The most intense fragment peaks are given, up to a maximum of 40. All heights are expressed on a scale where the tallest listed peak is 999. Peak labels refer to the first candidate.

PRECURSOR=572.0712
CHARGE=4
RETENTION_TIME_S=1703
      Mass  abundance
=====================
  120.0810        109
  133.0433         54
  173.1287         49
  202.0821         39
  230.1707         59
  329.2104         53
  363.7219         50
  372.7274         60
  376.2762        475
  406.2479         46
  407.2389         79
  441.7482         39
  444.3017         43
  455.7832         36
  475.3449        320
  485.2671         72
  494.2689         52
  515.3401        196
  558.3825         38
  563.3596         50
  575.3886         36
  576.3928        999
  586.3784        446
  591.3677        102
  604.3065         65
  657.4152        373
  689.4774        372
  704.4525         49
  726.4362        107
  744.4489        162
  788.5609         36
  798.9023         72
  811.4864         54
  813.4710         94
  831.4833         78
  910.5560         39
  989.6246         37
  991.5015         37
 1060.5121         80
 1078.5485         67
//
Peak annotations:
  376.2762 y1
  475.3449 y2
  576.3928 y3
  689.4774 y4
  989.6246 y7
  444.3017 b2
  515.3401 b3
  586.3784 b4
  657.4152 b5
  744.4489 b6
  831.4833 b7
  991.5015 b8
  1078.5485 b9
  558.3825 y3-H2O
  726.4362 b6-H2O
  813.4710 b7-H2O
  202.0821 int SN
  120.0810 imm F
  133.0433 imm C(cam)
  230.1707 tag ion
Top candidate: [TMT6plex]-TLAAASSC[Carbamidomethyl]SFASNVITVK[TMT6plex] - high, 99%
Mods: a TMT 6/10/11-plex tag on the N-terminus, carbamidomethylation on C8 and a TMT 6/10/11-plex tag on K18
Molecular formula: C94[13C]8H171N23[15N]2O31S
Precursor mass error: +2.4 ppm
Matched intensity: 79%
Cleavages seen: 13 of 17
Observed mass: 2284.256 Da
Order not shown by the fragments: T1-L2, F10-A11, S12-V14

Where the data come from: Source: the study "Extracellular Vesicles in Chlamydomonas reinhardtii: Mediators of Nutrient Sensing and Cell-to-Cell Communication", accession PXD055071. The sample was prepared from Chlamydomonas reinhardtii. Experimental condition: material: extracellular vesicles from culture medium. The proteins underwent trypsin digestion. Spectra were recorded on Orbitrap Fusion using HCD fragmentation.